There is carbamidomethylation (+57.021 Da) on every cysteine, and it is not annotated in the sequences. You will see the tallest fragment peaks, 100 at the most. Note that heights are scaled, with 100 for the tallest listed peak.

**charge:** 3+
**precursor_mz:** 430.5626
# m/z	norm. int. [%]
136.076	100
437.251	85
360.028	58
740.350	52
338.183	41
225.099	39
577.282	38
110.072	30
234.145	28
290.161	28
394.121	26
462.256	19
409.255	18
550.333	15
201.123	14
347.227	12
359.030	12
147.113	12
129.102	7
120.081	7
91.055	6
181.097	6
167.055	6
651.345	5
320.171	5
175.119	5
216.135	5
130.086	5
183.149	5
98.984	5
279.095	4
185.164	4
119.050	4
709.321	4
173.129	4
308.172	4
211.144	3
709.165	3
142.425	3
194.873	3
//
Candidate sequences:
* HSLVIYDDLSK (very strong)
Modifications: none | Formula: C58H92N14O19 | Precursor mass error: -0.3 ppm | Share of listed intensity explained: 73% | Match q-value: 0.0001 | Source protein: ATP synthase subunit alpha (BJF96_g10129, A0A2J8E1K6) | Position in protein: 306-316 | Taxon: Verticillium dahliae | Precursor neutral mass: 1288.666 Da
Peak identities: y1 = 147.113, y2 = 234.145, y3 = 347.227, y4 = 462.256, y5 = 577.282, y6 = 740.350, b2 = 225.099, b3 = 338.183, b4 = 437.251, b5 = 550.333, y1-18 = 129.102, y1-17 = 130.086, y2-18 = 216.135, b3-18 = 320.171, a4 = 409.255, int. SL-28 = 173.129, int. SL = 201.123, int. YD = 279.095, H immonium = 110.072, Y immonium = 136.076

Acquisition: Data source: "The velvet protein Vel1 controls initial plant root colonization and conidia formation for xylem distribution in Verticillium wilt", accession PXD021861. The biological source of the sample is Verticillium dahliae JR2. Experimental condition: strain: JR2; material: mycelium; medium: potato dextrose medium; time: 72 h growth; extract: GFP-Trap affinity pull-down. The proteins had been digested by trypsin. The instrument was Q Exactive HF. Where isotope peaks gave a fragment's charge, it was converted to its singly charged m/z.